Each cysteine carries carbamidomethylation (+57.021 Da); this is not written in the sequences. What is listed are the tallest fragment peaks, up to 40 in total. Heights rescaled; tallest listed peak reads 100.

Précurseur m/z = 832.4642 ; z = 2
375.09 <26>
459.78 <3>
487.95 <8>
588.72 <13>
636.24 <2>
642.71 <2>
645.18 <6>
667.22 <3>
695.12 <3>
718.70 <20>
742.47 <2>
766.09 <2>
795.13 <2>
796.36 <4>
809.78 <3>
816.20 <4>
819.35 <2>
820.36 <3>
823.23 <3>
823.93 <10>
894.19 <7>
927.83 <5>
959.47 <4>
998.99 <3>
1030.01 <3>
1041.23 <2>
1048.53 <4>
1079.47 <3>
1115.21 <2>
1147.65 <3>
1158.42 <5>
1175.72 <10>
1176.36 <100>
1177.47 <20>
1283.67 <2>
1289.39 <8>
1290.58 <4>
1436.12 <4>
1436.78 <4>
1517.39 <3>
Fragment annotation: y8 = 894.19; y10 +GK = 1079.47; y11 +P = 1176.36; y11²⁺ = 588.72; y12 +I = 1289.39; y12²⁺ = 645.18; y13²⁺ +F = 718.70; b3 +NIF = 375.09; b4 +I = 487.95; b10 = 1041.23; b14 = 1517.39; y7-H2O = 819.35; y11-H2O = 1158.42; parent-H2O²⁺ = 823.23; y11 iso1 = 1177.47; y12 iso1 = 1290.58
Shortlist:
1. NIFIPGKGDVIEYAK (high)
Modifications: none
Theoretical neutral mass: 1662.8981 Da
Precursor error: +9.5 ppm
Bonds covered: 7 of 14
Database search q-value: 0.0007
Source protein: Ribonuclease J (rnj, A0A2T5IRE2)
Residues: 409-423
Organism: Trichococcus patagoniensis
Observed mass: 1662.914 Da
Order not shown by the fragments: N1-I2, G6-K7, G8-V10, I11-A14

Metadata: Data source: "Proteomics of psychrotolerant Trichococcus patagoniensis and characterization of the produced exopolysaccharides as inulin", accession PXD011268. Sample organism: Trichococcus patagoniensis. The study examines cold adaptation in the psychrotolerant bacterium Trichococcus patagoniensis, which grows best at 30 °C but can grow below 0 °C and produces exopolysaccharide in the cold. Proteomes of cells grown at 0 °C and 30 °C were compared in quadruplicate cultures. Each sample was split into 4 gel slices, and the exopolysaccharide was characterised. Conditions of this sample: strain: DSM 18806T; material: cells; treatment: growth at 0 °C; extract: French press lysate, in-gel tryptic digest; fraction: gel slice b. Digestion of the proteins employed trypsin. Note that the data were acquired on LTQ Orbitrap with CID fragmentation. The fragment scans are low resolution (about ±0.5 m/z).